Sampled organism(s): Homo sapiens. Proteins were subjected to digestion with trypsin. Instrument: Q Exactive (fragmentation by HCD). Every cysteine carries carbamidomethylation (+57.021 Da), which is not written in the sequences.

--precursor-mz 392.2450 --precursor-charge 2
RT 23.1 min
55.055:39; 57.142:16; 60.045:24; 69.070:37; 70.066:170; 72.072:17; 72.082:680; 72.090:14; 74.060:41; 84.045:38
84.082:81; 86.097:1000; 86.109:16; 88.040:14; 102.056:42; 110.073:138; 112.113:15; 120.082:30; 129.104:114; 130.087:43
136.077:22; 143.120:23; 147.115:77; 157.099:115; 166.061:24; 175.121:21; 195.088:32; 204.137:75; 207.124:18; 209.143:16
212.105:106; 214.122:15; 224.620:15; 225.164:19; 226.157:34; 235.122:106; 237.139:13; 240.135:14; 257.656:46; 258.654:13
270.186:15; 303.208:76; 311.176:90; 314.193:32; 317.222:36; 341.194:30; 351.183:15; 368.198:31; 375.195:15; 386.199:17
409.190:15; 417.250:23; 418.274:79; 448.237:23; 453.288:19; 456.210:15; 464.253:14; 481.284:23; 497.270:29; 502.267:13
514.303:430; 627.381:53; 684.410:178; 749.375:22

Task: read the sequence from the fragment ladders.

Given a precursor m/z of 392.2450 and a charge of 2+, the neutral mass equals 782.475 Da.

y ions in order from the C-terminus, measured from water plus a proton (19.018):
y1 147.115: +128.097 = K
y2 204.137: +57.022 = G
y3 303.208: +99.071 = V
y4 417.250: +114.042 = N
y5 514.303: +97.053 = P
y6 627.381: +113.078 = L/I
y7 684.410: +57.029 = G
From the last y ion up to MH+: 99.07 = V

For the b series, read from the N-terminus and start from a proton (1.007):
b? 157.099: +156.092 = possibly R, or G + V
b? 270.186: +113.087 = L/I
b? 481.284: +211.098 = possibly N + P
Step from the final b ion to the whole peptide (MH+ - H2O): 284.19 = possibly K + R

Matched to VGLPNVGK, 782.465 Da calc. The ladders do not distinguish L from I.

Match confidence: firm
Fragment ions: 86.097 L/I immonium | 72.082 V immonium | 514.303 y5 | 684.410 y7 | 70.066 P immonium | 157.099 b2 | 129.104 a2 | 212.105 internal PN | 311.176 internal PNV | 84.082 K-NH3 immonium | 147.115 y1 | 303.208 y3 | 204.137 y2 | 627.381 y6 | 257.656 y5++ | 130.087 y1-NH3 | 314.193 y6++ | 368.198 internal PNVG | 497.270 y5-NH3 | 481.284 b5 | 417.250 y4 | 453.288 a5 | 270.186 b3 | 214.122 internal NV | 464.253 b5-NH3